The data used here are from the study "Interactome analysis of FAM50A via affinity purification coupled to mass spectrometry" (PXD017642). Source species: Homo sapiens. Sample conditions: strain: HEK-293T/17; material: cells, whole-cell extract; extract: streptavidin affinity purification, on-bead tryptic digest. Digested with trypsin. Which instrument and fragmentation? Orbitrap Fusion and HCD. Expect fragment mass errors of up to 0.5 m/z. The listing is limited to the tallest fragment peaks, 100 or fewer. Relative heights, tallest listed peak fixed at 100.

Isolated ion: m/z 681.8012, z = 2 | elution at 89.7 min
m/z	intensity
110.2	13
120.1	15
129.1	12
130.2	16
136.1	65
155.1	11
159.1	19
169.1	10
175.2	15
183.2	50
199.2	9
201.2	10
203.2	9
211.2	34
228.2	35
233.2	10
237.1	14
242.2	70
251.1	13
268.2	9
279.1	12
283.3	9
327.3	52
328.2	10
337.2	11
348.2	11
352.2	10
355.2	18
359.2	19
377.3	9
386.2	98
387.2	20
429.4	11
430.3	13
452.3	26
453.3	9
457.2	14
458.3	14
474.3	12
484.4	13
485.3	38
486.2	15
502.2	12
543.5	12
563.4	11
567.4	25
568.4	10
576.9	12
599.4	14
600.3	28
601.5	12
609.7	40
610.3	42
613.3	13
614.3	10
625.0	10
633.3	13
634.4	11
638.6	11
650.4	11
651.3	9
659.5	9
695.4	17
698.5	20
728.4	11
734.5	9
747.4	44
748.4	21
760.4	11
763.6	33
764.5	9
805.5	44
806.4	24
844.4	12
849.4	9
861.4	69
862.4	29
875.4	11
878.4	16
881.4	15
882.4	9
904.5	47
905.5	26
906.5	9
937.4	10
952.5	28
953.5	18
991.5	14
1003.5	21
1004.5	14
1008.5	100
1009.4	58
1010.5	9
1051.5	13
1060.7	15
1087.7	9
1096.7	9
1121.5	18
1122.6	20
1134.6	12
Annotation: y3 +HDD at 386.2, y4 +V at 485.3, y5 +D at 600.3, y6 +F at 747.4, y7 +N at 861.4, y8 +F at 1008.5, y9 +L at 1121.5, y10++ +P at 609.7, y11++ +G at 638.6, b3 +SGP at 242.2, b4 +L at 355.2, b5 +F at 502.2, b7 +NF at 763.6, b8 +D at 878.4, y7-NH3 at 844.4, y8-NH3 at 991.5, b4-H2O at 337.2, b5-H2O at 484.4, a4 at 327.3, a5 at 474.3, Imm-H at 110.2, Imm-F at 120.1, y3 isotope at 387.2, y4 isotope at 486.2, y5 isotope at 601.5, y6 isotope at 748.4, b7 isotope at 764.5, y7 isotope at 862.4, y8 isotope at 1009.4
Peptide call: SGPLFNFDVHDD
Match confidence: 99%
Next best: none
PTMs: none; Molecular formula: C61H83N15O21; Precursor mass error: -0.7 ppm; Matched intensity: 44%; Bond coverage: 9 of 11; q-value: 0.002; Protein: Protein FAM50A (FAM50A, Q14320); Location: 276-287; Species: Homo sapiens